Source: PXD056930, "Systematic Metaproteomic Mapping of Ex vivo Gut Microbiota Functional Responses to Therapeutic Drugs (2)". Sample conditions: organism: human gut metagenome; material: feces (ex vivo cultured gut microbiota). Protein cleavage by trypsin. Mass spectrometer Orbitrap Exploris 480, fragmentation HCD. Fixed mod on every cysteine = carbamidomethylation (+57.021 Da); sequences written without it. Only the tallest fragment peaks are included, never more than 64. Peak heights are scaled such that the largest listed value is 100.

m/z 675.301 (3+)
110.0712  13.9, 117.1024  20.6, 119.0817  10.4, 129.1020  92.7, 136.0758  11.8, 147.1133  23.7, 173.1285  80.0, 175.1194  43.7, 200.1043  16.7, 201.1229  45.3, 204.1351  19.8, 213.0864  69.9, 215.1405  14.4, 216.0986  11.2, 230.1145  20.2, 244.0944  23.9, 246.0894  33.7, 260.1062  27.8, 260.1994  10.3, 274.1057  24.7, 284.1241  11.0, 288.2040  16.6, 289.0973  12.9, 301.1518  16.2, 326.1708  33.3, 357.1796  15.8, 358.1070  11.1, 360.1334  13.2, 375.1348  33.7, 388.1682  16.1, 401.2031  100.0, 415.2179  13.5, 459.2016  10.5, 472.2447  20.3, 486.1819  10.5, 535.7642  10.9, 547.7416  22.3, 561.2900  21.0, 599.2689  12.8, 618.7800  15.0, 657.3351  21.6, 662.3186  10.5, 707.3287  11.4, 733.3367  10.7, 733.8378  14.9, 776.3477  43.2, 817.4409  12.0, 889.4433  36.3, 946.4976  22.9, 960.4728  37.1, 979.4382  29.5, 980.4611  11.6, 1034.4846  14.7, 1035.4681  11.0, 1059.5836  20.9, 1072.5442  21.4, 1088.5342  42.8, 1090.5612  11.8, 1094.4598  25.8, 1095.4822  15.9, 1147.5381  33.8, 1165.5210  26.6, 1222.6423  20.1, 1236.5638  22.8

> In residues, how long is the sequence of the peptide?
19 amino acid residues.

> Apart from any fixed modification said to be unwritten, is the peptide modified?
Yes, it is modified: deamidation on N10.

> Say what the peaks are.
175.12 y1
707.33 y6
979.44 y9
1094.46 y10
547.74 y10^2
1165.52 y11
1236.56 y12
618.78 y12^2
733.34 y14^2
246.09 b2
375.13 b3
358.11 b3-NH3
733.84 y14^2+i

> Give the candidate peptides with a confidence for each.
MNELATQAAN(deam)GTNSKDSDR
Probability correct: 98%
Next best: n/a

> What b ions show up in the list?
b2 and b3.

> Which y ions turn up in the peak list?
y1, y6, y9, y10, y11, y12 and y14.

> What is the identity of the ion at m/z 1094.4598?
The identity of the m/z 1094.4598 peak is y10: the last 10 residues (NGTNSKDSDR), charge 1+.

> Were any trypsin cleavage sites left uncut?
The sequence shows 1: after K15.